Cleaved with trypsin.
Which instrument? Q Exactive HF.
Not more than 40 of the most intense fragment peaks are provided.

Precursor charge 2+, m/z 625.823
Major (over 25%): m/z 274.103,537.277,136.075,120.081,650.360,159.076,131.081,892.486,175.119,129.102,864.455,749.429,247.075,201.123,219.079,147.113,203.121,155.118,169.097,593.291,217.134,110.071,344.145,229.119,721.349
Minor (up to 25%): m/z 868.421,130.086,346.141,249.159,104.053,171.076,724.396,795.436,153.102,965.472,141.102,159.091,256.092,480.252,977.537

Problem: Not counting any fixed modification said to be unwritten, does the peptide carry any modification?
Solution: No reportable modification.

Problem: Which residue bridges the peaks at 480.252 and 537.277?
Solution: For a gap of 57.025, the match is glycine (G), with residue mass 57.021.

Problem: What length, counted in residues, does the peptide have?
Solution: Number of residues: 12.

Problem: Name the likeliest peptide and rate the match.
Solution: SADLDVLGGTFR
Confidence: confident
Competing matches: n/a

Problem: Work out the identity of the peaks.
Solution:
mz,ion
120.08,imm. F
131.08,a2
159.08,b2
175.12,y1
201.12,internal DL-CO
229.12,internal DL
256.09,b3-H2O
274.10,b3
344.15,internal DLD
480.25,y4
537.28,y5
650.36,y6
749.43,y7
864.46,y8
977.54,y9

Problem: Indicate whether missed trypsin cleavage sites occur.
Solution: None were missed.